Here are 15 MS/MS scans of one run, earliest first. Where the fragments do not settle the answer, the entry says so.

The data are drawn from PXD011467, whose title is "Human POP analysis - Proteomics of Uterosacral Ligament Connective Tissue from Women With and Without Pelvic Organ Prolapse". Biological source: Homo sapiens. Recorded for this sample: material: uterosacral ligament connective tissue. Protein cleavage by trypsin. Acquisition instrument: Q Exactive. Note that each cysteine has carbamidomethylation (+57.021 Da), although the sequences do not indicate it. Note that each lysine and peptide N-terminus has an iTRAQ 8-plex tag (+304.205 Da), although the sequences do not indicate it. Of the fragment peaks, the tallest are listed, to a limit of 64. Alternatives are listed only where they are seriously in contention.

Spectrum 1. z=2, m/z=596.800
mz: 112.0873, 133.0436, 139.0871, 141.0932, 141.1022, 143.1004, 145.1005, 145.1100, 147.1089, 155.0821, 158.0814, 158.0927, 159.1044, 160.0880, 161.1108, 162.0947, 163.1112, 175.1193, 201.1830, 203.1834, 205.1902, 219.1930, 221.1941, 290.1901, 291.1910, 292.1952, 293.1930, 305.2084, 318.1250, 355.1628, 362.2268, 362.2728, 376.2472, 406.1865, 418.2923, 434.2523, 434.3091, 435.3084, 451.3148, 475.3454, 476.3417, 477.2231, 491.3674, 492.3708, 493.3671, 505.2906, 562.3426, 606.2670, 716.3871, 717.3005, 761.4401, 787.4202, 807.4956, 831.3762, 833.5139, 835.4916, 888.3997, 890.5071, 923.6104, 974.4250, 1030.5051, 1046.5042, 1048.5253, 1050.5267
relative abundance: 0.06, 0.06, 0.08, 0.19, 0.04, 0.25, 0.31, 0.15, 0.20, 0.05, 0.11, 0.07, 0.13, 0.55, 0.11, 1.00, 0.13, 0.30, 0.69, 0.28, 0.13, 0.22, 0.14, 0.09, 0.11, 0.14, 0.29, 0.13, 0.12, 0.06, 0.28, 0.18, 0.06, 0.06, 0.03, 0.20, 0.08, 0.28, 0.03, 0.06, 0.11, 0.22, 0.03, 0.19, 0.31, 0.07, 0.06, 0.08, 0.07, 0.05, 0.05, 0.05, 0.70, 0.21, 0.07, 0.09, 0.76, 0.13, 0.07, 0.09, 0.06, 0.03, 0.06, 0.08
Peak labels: imm R-17 112.09 | imm C(cam) 133.04 | y1-17 158.09 | y1 175.12 | y2-17 318.13 | y3 406.19 | y4 477.22 | y5 606.27 | b4 716.39 | y6-17 717.30 | b5 787.42 | y7 831.38
What it could be:
1. GPQEAACR (highly likely, 85%)
2. none of these (less likely, 15%)
Theoretical neutral mass: 1191.5973 Da
Matched intensity: 12%
Taxon: Homo sapiens
Peptide ends: one end was not made by the enzyme

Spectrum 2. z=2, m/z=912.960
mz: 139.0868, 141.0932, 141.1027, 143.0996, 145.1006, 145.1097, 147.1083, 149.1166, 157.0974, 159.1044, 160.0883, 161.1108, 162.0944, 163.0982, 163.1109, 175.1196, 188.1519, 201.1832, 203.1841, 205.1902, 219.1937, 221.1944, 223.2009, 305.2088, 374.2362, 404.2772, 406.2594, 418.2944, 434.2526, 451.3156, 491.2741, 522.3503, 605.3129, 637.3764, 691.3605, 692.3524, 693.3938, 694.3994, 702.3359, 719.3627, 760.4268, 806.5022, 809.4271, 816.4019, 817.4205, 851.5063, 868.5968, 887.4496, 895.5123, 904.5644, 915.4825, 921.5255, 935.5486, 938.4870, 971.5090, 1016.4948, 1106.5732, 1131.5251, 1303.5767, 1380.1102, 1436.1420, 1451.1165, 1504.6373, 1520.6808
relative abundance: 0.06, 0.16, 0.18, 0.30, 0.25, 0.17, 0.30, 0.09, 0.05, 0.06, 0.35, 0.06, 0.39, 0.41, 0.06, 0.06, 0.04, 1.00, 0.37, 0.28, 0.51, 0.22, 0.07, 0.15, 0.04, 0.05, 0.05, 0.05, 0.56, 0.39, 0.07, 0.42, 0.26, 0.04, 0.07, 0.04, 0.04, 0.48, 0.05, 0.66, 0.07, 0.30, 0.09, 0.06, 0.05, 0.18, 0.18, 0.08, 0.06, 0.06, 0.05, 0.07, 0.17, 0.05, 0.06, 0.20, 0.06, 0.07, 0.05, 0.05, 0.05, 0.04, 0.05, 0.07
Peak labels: tag ion 305.21 | a1 406.26 | b1 434.25 | y1 451.32 | b2 491.27 | y2 522.35 | b3 605.31 | y3 637.38 | a4 691.36 | y4 694.40 | b4-17 702.34 | b4 719.36 | y5 809.43 | b5 816.40 | b6 887.45 | y6 938.49 | b7 1016.49 | y8 1106.57 | b8 1131.53 | b10 1303.58
What it could be:
1. EGNNPAEN[Deamidated]GDAK (almost certain, 99%)
Theoretical neutral mass: 1823.9111 Da
Matched intensity: 35%
Taxon: Homo sapiens

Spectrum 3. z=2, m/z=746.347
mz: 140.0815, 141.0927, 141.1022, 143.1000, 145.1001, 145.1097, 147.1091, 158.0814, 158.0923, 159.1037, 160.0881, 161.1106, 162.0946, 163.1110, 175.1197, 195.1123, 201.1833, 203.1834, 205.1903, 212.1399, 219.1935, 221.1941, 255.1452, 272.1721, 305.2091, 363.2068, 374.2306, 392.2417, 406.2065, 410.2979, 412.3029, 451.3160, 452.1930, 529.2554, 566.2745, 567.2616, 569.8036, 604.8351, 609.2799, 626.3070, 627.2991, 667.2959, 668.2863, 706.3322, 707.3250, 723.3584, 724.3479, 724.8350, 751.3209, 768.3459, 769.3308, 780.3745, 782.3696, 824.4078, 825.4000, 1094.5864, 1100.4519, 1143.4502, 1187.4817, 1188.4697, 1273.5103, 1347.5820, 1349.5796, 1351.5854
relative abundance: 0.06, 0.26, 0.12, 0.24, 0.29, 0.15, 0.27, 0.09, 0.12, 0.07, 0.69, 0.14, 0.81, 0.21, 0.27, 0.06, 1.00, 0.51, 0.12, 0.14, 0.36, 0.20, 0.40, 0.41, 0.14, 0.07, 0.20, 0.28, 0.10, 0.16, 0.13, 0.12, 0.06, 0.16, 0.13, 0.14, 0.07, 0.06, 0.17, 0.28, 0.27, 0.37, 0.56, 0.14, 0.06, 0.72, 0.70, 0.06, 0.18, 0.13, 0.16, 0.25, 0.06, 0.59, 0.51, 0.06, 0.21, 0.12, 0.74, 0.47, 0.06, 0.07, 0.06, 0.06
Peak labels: none made
What it could be: not identified

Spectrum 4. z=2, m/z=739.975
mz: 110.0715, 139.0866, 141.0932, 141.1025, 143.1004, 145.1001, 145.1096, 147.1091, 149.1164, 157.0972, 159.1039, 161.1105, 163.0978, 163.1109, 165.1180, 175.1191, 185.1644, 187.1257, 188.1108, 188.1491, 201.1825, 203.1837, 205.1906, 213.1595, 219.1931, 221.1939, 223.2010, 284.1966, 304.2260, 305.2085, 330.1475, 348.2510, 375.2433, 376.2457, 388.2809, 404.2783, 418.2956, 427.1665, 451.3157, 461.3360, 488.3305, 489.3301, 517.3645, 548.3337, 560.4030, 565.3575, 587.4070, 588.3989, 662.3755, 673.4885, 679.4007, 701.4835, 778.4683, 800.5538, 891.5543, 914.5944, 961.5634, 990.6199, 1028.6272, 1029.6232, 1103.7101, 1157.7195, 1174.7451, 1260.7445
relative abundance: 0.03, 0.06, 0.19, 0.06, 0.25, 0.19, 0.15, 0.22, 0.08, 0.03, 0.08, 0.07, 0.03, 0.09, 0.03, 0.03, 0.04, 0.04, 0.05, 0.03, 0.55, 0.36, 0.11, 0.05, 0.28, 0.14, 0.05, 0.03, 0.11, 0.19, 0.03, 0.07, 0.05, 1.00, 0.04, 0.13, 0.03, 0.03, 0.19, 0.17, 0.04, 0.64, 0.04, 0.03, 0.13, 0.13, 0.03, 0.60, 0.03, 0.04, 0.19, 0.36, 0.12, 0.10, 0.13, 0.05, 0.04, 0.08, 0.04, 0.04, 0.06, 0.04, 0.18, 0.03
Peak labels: internal-LV-28 185.16 | internal-LV 213.16 | tag ion 305.21 | a1 348.25 | b1 376.25 | y1 451.32 | a2 461.34 | b2 489.33 | y2-17 548.33 | a3 560.40 | y2 565.36 | b3 588.40 | y3-17 662.38 | a4 673.49 | y3 679.40 | b4 701.48 | y4 778.47 | b5 800.55 | y5 891.55 | b6 914.59 | y6 990.62 | b7 1028.63 | b7 13C 1029.62 | y7 1103.71
What it could be:
1. ALVLVNNK (almost certain, 99%)
Theoretical neutral mass: 1477.9442 Da
Matched intensity: 53%
Taxon: Homo sapiens
Peptide ends: one end was not made by the enzyme

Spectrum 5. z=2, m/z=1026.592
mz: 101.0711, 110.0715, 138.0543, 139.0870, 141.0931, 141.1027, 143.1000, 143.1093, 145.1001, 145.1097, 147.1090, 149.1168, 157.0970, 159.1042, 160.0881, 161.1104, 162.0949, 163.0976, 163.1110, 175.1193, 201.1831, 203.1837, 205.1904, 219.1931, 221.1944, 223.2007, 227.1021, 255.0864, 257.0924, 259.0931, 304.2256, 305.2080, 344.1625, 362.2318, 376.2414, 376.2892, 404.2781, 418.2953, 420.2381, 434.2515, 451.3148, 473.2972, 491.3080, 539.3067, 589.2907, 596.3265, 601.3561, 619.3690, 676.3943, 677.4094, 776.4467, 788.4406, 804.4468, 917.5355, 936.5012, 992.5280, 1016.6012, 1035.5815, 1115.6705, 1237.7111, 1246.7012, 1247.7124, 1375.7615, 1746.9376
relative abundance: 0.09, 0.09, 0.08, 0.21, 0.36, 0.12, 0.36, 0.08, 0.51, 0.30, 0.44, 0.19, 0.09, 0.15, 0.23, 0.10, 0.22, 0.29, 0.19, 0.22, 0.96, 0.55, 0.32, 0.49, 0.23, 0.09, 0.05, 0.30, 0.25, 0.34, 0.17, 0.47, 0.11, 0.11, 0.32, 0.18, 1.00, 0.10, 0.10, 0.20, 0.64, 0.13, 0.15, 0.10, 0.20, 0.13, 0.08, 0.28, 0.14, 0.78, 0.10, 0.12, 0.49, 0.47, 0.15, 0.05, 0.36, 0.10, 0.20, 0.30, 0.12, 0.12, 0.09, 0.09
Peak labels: imm Q 101.07 | tag ion 305.21 | a1 376.29 | b1 404.28 | y1 451.31 | b2-18 473.30 | b2 491.31 | b3-18 601.36 | b3 619.37 | b4 676.39 | y3 677.41 | a5 776.45 | y4-17 788.44 | b5 804.45 | b6 917.54 | y5 936.50 | b7 1016.60 | y6 1035.58 | b8 1115.67 | b9 1246.70 | y8 1247.71 | y9 1375.76
What it could be:
1. VSQGQLVVMQPEK selected as M+1 (almost certain, 99%)
Theoretical neutral mass: 2050.1706 Da
Matched intensity: 39%
Taxon: Homo sapiens

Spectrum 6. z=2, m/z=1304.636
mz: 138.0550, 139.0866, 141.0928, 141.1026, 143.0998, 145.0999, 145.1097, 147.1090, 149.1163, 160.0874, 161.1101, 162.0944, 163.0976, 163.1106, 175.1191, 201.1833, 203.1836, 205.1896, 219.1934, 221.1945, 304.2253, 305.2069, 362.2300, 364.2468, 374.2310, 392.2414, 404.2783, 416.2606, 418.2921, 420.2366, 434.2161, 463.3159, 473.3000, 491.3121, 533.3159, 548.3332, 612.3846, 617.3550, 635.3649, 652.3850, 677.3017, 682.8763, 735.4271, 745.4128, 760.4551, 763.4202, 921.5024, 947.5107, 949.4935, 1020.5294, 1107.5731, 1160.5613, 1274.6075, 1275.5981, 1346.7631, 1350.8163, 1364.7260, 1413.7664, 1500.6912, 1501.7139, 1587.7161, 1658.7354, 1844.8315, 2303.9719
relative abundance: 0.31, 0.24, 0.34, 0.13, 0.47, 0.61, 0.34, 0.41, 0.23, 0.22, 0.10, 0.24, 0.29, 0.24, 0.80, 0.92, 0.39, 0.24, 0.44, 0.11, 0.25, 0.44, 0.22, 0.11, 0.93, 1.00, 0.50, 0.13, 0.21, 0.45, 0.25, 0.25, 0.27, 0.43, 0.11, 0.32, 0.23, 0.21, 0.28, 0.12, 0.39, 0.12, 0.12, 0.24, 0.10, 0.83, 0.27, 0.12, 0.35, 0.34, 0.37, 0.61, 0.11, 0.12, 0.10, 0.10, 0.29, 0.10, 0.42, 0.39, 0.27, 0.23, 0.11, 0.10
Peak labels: y1 175.12 | a1 364.25 | b1 392.24 | y3 434.22 | a2 463.32 | b2-18 473.30 | b2 491.31 | b3 548.33 | b4-18 617.36 | b4 635.36 | y5 677.30 | a5 735.43 | b5-18 745.41 | b5 763.42 | a6 921.50 | b6 949.49 | b7 1020.53 | b8 1107.57 | y9 1160.56 | y10 1274.61 | y12 1500.69 | y13 1587.72 | y14 1658.74 | y15 1844.83
What it could be:
1. SVGSQWASPENPCLINECVR selected as M+1 (almost certain, 99%)
Theoretical neutral mass: 2606.2524 Da
Matched intensity: 43%
Taxon: Homo sapiens

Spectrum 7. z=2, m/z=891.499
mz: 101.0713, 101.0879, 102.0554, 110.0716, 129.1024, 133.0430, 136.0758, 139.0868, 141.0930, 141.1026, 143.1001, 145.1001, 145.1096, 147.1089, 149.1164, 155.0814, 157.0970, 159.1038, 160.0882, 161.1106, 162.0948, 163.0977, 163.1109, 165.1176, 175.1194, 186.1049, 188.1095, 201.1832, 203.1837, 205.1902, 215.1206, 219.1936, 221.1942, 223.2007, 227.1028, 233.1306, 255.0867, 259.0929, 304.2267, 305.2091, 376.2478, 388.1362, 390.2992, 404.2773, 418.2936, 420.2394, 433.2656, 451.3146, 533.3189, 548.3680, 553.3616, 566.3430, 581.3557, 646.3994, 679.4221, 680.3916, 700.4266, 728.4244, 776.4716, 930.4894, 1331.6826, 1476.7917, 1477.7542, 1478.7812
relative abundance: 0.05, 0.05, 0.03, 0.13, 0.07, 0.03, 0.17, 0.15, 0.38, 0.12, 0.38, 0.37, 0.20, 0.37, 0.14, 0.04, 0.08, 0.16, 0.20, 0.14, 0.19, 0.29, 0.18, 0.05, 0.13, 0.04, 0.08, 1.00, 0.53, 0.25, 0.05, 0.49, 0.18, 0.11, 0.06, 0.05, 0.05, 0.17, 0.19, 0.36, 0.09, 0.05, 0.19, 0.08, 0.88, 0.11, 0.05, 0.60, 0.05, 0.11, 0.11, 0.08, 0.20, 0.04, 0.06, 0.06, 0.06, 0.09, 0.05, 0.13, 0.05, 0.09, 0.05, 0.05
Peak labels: imm Y 136.08 | tag ion 305.21 | a1 390.30 | b1 418.29 | y1 451.31 | a2 553.36 | y2 566.34 | b2 581.36 | y3 679.42 | a3 700.43 | b3 728.42 | b5 930.49
What it could be:
1. LYFSDATLDK selected as M+1 (almost certain, 99%)
Theoretical neutral mass: 1779.9868 Da
Matched intensity: 27%
Taxon: Homo sapiens

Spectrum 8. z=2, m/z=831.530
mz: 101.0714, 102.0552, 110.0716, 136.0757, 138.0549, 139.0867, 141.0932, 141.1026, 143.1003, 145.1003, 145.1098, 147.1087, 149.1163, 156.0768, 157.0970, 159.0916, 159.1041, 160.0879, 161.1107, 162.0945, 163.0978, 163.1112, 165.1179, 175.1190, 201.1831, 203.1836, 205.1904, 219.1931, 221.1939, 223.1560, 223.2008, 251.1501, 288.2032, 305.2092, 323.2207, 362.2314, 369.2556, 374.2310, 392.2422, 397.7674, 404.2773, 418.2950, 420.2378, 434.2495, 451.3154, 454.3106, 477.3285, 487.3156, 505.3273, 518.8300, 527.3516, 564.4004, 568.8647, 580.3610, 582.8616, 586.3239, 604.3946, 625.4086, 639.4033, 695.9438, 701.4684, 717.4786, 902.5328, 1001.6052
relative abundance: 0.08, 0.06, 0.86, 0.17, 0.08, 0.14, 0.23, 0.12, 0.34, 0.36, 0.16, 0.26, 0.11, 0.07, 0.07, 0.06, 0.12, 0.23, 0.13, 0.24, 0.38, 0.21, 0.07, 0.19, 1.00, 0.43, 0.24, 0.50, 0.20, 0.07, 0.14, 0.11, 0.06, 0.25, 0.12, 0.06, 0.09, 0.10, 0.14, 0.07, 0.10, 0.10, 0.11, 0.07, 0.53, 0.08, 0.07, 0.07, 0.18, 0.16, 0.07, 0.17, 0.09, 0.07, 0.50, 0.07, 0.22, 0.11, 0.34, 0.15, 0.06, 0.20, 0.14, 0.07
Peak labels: imm E 102.06 | imm H 110.07 | tag ion 305.21 | b1 392.24 | y1 451.32 | a2 477.33 | b2-18 487.32 | b2 505.33 | y2 580.36 | b3 604.39 | b4 717.48
What it could be:
1. SLVLLHLEK selected as M+2 (more likely than not, 70%)
2. none of these (less likely, 30%)

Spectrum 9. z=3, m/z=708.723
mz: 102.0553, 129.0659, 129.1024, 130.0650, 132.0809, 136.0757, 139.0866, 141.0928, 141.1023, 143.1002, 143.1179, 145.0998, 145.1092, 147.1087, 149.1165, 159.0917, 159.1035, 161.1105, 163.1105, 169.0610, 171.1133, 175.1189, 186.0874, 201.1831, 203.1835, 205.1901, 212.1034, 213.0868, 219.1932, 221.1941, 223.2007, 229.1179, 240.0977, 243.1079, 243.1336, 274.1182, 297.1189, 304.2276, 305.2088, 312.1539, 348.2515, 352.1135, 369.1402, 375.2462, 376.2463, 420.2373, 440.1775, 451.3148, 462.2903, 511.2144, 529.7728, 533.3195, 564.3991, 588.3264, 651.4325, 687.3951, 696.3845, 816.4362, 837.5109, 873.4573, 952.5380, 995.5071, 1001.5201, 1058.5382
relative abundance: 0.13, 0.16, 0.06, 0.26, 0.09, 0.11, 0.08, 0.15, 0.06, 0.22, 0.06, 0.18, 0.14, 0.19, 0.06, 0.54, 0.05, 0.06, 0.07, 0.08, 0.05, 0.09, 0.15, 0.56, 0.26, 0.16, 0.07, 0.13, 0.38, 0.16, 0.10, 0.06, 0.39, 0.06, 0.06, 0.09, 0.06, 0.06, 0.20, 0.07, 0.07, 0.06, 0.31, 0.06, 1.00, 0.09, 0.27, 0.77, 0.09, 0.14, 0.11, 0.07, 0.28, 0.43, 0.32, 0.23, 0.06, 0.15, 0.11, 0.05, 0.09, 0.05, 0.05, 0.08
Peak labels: imm E 102.06 | imm W 159.09 | internal-GQG 243.11 | tag ion 305.21 | internal-PDV 312.15 | a1 348.25 | b1 376.25 | y1 451.31 | y6^2 533.32 | y2 564.40 | b3 588.33 | y3 651.43 | b4 687.40 | b5 816.44 | y4 837.51 | b6 873.46 | y5 952.54 | b7 1001.52 | b8 1058.54
What it could be:
1. APDVEGQGLDWSLK selected as M+1 (almost certain, 99%)
Theoretical neutral mass: 2122.1520 Da
Matched intensity: 43%
Taxon: Homo sapiens

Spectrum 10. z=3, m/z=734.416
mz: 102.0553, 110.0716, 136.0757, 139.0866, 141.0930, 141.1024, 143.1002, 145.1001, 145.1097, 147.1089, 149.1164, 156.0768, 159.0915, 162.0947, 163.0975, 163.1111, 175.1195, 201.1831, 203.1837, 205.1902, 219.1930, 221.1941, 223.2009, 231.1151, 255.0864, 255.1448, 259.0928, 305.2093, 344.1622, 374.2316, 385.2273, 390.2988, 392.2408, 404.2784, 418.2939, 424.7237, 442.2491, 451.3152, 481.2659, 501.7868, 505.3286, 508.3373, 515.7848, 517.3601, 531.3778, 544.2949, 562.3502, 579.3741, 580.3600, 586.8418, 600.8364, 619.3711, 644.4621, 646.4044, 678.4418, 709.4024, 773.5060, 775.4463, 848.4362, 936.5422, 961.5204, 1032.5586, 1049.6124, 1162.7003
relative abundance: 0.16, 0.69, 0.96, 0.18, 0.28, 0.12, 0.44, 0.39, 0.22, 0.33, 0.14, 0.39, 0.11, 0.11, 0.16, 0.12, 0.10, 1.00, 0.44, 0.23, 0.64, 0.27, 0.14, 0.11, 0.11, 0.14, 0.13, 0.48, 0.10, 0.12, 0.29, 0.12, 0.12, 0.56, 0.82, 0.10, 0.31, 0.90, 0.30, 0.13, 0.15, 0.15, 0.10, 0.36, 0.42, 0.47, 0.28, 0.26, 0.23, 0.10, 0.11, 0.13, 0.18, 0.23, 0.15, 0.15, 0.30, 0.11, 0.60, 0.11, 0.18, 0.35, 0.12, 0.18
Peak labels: imm E 102.06 | tag ion 305.21 | b1 392.24 | y1 451.32 | b2 505.33 | y2-17 562.35 | y2 579.37 | b3 619.37 | y3 678.44 | b5 848.44 | b6 961.52 | b7 1032.56
What it could be:
1. SINDNIAIFTEVQK selected as M+1 (almost certain, 99%)
Theoretical neutral mass: 2199.2361 Da
Matched intensity: 21%
Taxon: Homo sapiens

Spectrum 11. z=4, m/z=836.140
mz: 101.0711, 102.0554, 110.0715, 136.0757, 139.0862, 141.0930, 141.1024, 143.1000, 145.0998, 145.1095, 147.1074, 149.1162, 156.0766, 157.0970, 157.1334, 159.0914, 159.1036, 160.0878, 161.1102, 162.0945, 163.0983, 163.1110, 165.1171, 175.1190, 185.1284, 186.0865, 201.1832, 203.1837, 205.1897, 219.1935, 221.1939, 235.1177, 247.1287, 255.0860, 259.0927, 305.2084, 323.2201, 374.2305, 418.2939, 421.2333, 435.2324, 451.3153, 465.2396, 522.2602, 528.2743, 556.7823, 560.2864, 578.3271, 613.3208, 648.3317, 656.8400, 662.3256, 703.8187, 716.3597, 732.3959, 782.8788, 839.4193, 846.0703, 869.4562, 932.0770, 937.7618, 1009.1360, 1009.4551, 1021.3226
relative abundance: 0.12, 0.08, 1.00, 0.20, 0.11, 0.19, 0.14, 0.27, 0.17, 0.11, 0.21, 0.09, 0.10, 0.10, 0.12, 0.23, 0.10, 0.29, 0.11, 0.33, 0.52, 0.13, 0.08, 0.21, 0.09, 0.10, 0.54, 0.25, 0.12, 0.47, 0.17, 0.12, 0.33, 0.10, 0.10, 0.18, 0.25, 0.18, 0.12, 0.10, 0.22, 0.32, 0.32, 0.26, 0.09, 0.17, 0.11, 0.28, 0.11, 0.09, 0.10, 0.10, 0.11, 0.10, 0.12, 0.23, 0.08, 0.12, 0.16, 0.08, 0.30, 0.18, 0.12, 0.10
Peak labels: imm H 110.07 | imm W 159.09 | internal-GGA 186.09 | y2 247.13 | b5^2 435.23 | b1 465.24 | b11^3 522.26 | b6^2 528.27 | b7^2 556.78 | b2 578.33 | b8^2 613.32 | b9^2 656.84 | b10-18^2 716.36 | b4 732.40 | b11^2 782.88 | b12^2 839.42 | b19^3 846.07 | b5 869.46 | b21^3 937.76
What it could be:
1. CLPGHWGLSHDLLGCRPCDCDVGGALD (almost certain, 99%)
Theoretical neutral mass: 3340.5153 Da
Matched intensity: 36%
Taxon: Homo sapiens
Peptide ends: one end was not made by the enzyme

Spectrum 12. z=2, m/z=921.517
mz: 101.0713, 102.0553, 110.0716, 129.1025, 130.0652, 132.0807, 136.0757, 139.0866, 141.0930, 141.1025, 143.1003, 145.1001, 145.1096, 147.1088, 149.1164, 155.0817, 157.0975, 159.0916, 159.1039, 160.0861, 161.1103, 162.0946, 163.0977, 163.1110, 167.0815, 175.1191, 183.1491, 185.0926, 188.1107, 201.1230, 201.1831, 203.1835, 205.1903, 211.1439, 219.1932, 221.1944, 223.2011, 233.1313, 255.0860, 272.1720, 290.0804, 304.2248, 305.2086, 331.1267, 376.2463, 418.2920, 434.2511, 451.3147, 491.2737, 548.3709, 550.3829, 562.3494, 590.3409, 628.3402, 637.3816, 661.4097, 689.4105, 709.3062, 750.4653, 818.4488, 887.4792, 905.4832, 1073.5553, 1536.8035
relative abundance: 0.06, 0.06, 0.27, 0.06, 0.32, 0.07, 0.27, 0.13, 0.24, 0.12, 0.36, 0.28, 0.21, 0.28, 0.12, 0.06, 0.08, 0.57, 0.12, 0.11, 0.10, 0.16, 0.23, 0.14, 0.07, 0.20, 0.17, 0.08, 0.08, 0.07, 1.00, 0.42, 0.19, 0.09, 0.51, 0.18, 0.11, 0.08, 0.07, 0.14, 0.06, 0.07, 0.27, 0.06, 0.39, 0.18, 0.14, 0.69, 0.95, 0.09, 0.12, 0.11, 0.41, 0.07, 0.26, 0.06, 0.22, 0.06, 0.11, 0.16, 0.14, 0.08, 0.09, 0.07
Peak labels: imm E 102.06 | imm W 159.09 | tag ion 305.21 | b1 376.25 | y1 451.31 | b2 491.27 | a3 562.35 | b3 590.34 | y3 637.38 | a4 661.41 | b4 689.41 | y4 750.47 | b5 818.45 | b6-18 887.48 | b6 905.48 | b7-18 1073.56
What it could be:
1. ADVVESWIGEK selected as M+1 (almost certain, 99%)
Theoretical neutral mass: 1840.0192 Da
Matched intensity: 36%
Taxon: Homo sapiens

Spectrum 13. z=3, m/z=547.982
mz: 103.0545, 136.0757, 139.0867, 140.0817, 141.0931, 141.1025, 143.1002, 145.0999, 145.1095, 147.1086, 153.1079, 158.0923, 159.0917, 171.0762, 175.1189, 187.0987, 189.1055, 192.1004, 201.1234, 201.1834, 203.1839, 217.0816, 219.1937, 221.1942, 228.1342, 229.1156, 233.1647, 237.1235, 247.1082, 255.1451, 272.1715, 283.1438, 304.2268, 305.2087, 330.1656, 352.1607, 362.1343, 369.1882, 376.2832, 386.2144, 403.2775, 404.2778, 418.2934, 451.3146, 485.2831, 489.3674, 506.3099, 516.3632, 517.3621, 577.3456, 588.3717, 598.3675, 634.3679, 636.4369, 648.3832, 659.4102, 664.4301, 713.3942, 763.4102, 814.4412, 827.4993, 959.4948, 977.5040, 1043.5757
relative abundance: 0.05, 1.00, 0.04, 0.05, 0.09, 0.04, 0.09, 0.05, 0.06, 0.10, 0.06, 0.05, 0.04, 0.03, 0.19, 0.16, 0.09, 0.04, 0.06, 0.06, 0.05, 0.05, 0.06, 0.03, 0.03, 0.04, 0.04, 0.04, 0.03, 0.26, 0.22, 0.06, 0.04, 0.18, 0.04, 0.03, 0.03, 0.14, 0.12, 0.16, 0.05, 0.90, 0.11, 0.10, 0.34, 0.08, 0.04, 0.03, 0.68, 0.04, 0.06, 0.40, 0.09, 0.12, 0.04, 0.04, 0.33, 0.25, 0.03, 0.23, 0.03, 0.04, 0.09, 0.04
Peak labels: imm Y 136.08 | y1-17 158.09 | y1 175.12 | internal-TD 217.08 | y2-17 255.15 | y2 272.17 | internal-TDL 330.17 | y3-17 369.19 | a1 376.28 | y3 386.21 | b1 404.28 | y4 485.28 | a2 489.37 | b2 517.36 | y5 598.37 | a3 636.44 | b3 664.43 | y6 713.39 | y7 814.44 | b4 827.50 | y8-18 959.49 | y8 977.50 | b6 1043.58
What it could be:
1. VLFYTDLVNPR selected as M+1 (almost certain, 99%)
Theoretical neutral mass: 1639.9240 Da
Matched intensity: 70%
Taxon: Homo sapiens

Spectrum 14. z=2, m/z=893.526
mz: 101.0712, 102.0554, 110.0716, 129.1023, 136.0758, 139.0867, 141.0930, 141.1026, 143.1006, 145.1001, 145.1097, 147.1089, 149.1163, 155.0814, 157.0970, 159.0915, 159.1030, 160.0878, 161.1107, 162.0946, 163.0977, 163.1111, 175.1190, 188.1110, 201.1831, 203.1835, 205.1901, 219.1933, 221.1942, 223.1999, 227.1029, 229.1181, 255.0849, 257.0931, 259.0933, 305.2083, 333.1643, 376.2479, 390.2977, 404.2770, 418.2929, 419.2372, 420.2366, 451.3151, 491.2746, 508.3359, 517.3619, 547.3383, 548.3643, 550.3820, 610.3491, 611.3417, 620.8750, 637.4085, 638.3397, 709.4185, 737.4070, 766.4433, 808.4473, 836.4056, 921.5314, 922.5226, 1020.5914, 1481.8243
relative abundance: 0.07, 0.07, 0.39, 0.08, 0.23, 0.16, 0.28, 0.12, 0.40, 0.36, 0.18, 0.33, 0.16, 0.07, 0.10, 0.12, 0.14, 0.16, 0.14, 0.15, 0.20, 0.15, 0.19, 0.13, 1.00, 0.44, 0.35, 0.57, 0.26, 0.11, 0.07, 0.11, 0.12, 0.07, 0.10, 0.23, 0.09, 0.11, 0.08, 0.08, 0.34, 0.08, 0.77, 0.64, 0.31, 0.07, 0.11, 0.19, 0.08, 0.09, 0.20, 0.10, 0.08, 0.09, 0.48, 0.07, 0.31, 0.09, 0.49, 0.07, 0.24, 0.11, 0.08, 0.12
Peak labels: tag ion 305.21 | b1 420.24 | y1 451.32 | b2 491.27 | y2 550.38 | a3 610.35 | y3 637.41 | b3 638.34 | b4 737.41 | y4 766.44 | b5 808.45 | b6 921.53 | b7 1020.59
What it could be:
1. DAFVAIVQ[Deamidated]SVK (almost certain, 98%)
Theoretical neutral mass: 1785.0498 Da
Matched intensity: 30%
Taxon: Homo sapiens

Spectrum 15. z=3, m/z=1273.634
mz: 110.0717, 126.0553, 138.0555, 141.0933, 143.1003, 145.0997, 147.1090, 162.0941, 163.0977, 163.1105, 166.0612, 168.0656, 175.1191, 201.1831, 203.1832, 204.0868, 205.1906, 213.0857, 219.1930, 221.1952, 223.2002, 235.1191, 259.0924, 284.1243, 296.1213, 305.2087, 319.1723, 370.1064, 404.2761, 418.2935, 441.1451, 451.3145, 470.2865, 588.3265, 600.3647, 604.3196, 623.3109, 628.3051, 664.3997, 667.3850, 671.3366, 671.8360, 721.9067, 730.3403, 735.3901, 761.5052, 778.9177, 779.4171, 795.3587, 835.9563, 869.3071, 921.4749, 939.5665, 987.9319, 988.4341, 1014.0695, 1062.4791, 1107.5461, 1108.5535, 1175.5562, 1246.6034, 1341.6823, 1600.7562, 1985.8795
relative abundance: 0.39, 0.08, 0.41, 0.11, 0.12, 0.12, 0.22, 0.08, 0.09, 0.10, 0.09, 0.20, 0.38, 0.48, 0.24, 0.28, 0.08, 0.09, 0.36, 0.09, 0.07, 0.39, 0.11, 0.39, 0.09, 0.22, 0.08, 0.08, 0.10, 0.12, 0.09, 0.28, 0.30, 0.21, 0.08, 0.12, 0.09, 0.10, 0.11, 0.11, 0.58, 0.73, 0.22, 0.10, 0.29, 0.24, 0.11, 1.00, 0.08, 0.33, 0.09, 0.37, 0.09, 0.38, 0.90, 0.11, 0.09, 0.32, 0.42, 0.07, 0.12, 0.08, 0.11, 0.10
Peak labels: y1 175.12 | internal-GPE 284.12 | y3 319.17 | b3^2 470.29 | b5^2 600.36 | y5 604.32 | b6^2 664.40 | b7^2 721.91 | b8^2 779.42 | b9^2 835.96 | b3 939.57 | y9 1062.48 | y10 1175.56 | y11 1246.60 | y15 1600.76
What it could be:
1. KSDLFQDDLYPDTAGPEAALEAEEWVSGR selected as M+1 (highly likely, 90%)
Theoretical neutral mass: 3816.8944 Da
Matched intensity: 25%
Taxon: Homo sapiens